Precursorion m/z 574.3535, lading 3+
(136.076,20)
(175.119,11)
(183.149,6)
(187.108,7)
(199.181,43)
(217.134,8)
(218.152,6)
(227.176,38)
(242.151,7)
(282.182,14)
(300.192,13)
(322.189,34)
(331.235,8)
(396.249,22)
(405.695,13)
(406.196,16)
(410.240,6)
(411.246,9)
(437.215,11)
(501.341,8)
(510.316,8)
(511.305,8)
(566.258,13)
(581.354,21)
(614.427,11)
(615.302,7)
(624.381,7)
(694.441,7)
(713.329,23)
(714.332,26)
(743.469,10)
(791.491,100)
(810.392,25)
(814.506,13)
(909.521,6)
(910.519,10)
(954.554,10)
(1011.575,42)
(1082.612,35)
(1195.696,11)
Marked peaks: 175.119 = y1 +R, 411.246 = y3 +VH, 510.316 = y4 +V, 581.354 = y5 +A, 694.441 = y6 +L, 791.491 = y7 +P, 396.249 = y7^2, 954.554 = y8 +Y, 1011.575 = y9 +G, 1082.612 = y10 +A, 1195.696 = y11 +L, 227.176 = b2 +LL, 199.181 = a2, 187.108 = SV internal, 242.151 = LAG internal, 282.182 = PLA internal, 300.192 = ISV internal, 136.076 = imm(Y)
Matches:
1. LLISVLAGYPLAVVHR - very strong, 99%
Chemical formula: C82H137N21O19
Calculated mass: 1720.0400 Da
Mass error: -0.7 ppm
Share of listed intensity explained: 60%
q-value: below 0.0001
Protein: Lysophospholipid acyltransferase 5 (mboa-6, O01925)
Protein's organism: Caenorhabditis elegans
Apparently also in the isolation window: TAEELAYEAELAVLAK, 3+, precursor 574.31. Ions: 218.152 = y2, 331.235 = y3, 501.341 = y5, 614.427 = y6, 615.302 = b6, 743.469 = y7, 814.506 = y8

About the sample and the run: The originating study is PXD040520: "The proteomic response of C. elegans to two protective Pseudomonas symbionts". The sample analysed here came from Caenorhabditis elegans. Conditions of this sample: material: whole body; genotype: wild type; treatment: Escherichia coli OP50 (control); time: 12 h post L4 (young adult); medium: peptone-free medium plates. Cleavage enzyme: trypsin. Spectra were acquired by HCD fragmentation; the instrument was Orbitrap Fusion Lumos.